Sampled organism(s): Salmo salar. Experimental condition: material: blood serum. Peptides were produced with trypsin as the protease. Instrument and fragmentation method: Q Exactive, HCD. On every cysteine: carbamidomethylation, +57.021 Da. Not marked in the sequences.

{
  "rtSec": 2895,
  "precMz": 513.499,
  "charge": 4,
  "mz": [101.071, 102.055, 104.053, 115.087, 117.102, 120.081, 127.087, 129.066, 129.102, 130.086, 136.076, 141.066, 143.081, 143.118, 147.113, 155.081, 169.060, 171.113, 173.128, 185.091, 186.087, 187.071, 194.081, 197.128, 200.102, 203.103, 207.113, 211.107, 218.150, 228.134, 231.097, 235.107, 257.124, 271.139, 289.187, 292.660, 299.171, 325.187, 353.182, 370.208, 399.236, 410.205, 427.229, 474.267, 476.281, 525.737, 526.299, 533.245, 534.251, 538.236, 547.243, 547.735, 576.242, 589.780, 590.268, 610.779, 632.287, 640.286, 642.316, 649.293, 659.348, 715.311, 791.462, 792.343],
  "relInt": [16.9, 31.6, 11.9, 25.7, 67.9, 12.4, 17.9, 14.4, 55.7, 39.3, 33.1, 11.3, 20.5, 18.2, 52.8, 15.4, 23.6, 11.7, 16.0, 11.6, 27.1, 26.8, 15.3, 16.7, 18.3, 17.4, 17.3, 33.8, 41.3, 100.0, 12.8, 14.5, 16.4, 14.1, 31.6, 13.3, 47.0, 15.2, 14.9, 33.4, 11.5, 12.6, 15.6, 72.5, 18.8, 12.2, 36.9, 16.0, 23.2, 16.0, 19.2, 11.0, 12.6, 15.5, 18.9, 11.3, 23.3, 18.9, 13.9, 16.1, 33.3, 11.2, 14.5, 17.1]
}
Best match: VQAAVGPMTESLGEGQGQAAK with a sodium ion in place of a proton (+21.982 Da); the site is not settled - fairly confident, 90%
Protein match: Apolipoprotein A-II (apoa2, A0A1S3N7Q2)
Protein positions: 51-71
Taxon: Salmo salar
Marked peaks:
m/z 101.071: imm Q
m/z 102.055: imm E
m/z 104.053: imm M
m/z 115.087: internal AA-CO
m/z 127.087: internal GP-CO
m/z 129.102: y1-H2O
m/z 130.086: y1-NH3
m/z 143.081: internal AA
m/z 143.118: internal AV-CO
m/z 147.113: y1
m/z 155.081: internal GP
m/z 171.113: internal AV
m/z 186.087: internal GQ
m/z 200.102: internal QA
m/z 203.103: internal TE-CO
m/z 211.107: b2-NH3
m/z 218.150: y2
m/z 228.134: b2
m/z 231.097: internal TE
m/z 257.124: internal GQA
m/z 271.139: internal QAA
m/z 289.187: y3
m/z 299.171: b3
m/z 325.187: internal AVGP
m/z 353.182: b4-NH3
m/z 370.208: b4
m/z 399.236: y4-H2O
m/z 474.267: y5
m/z 526.299: b6
m/z 589.780: y12-H2O++
m/z 590.268: y12-NH3++
m/z 642.316: y7-NH3
m/z 659.348: y7